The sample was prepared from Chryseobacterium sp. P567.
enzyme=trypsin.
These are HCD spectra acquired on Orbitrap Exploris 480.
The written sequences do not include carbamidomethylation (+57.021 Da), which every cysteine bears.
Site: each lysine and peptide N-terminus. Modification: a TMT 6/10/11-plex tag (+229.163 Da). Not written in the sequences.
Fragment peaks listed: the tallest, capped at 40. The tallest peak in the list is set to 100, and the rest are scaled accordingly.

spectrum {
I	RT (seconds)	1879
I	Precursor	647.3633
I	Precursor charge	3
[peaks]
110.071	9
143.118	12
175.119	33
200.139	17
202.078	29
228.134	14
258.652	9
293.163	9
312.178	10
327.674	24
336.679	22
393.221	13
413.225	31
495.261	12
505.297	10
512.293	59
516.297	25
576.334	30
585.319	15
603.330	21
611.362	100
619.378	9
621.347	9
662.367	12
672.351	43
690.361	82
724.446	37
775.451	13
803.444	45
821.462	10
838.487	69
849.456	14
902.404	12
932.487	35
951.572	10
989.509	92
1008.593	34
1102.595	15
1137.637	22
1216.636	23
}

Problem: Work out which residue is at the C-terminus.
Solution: Arginine, R.

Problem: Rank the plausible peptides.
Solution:
1) TGQSSLEGLNIVVTHR	99%

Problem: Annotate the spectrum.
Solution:
| m/z | ion |
|---|---|
| 110.071 | Imm-H |
| 175.119 | y1 |
| 200.139 | internal LN-CO |
| 228.134 | internal LN |
| 312.178 | y2 |
| 413.225 | y3 |
| 512.293 | y4 |
| 516.297 | b3 |
| 585.319 | b4-H2O |
| 603.330 | b4 |
| 611.362 | y5 |
| 662.367 | a5 |
| 672.351 | b5-H2O |
| 690.361 | b5 |
| 724.446 | y6 |
| 775.451 | a6 |
| 803.444 | b6 |
| 821.462 | y7-NH3 |
| 838.487 | y7 |
| 932.487 | b7 |
| 951.572 | y8 |
| 989.509 | b8 |
| 1008.593 | y9 |
| 1102.595 | b9 |
| 1137.637 | y10 |
| 1216.636 | b10 |

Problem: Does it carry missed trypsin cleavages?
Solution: Zero missed sites.

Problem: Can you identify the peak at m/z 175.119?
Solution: m/z 175.119: y1, the last residue (R), charge 1+.

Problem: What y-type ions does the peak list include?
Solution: y1, y2, y3, y4, y5, y6, y7, y8, y9 and y10.